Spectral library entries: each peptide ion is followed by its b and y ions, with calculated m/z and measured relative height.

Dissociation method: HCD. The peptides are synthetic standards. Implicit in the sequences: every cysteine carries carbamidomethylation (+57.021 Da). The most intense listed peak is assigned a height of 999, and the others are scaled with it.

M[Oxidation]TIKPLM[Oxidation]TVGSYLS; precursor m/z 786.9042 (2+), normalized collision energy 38
106.050	42	y1+
219.134	373	y2+
249.090	999	b2+
362.174	558	b3+
382.197	54	y3+
424.224	340	b7++
474.748	427	b8++
524.282	71	b9++
587.322	155	b5+
700.406	216	b6+
847.442	267	b7+
948.489	337	b8+
1047.558	59	b9+
1191.611	75	b11+

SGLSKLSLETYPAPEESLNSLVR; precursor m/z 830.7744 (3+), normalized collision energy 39
145.061	59	b2+
175.119	697	y1+
258.145	232	b3+
345.177	128	b4+
458.261	88	b9++
473.272	78	b5+
474.303	102	y4+
572.304	345	y10++
586.356	199	b6+
588.346	184	y5+
673.388	103	b7+
701.430	184	y6+
786.472	149	b8+
788.462	455	y7+
915.515	122	b9+
917.505	585	y8+
1016.562	145	b10+
1046.548	416	y9+
1143.600	999	y10+
1179.626	90	b11+
1214.638	202	y11+
1311.690	551	y12+

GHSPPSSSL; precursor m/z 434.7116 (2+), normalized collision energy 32
110.071	82	H immonium
132.102	999	y1+
195.088	399	b2+
219.134	896	y2+
238.616	58	b5++
282.120	323	b3+
306.166	40	y3+
379.172	292	b4+
476.225	51	b5+
563.257	175	b6+
650.289	220	b7+
737.321	146	b8+

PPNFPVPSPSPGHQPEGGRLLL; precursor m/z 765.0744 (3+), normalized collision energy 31
132.102	12	y1+
195.113	9	b2+
309.156	56	b3+
427.758	15	y8++
456.224	139	b4+
553.277	9	b5+
560.317	54	y10++
628.414	81	y6+
637.354	205	y12++
652.345	158	b6+
656.328	227	b13++
720.357	366	b14++
729.397	80	y14++
757.457	27	y7+
772.913	12	y15++
821.439	221	y16++
836.430	71	b8+
854.509	999	y8+
919.500	138	y18++
982.568	152	y9+
993.034	15	y19++
1020.515	138	b10+
1098.582	15	y21++
1174.589	71	b12+
1176.648	39	y11+
1273.701	39	y12+
1311.648	49	b13+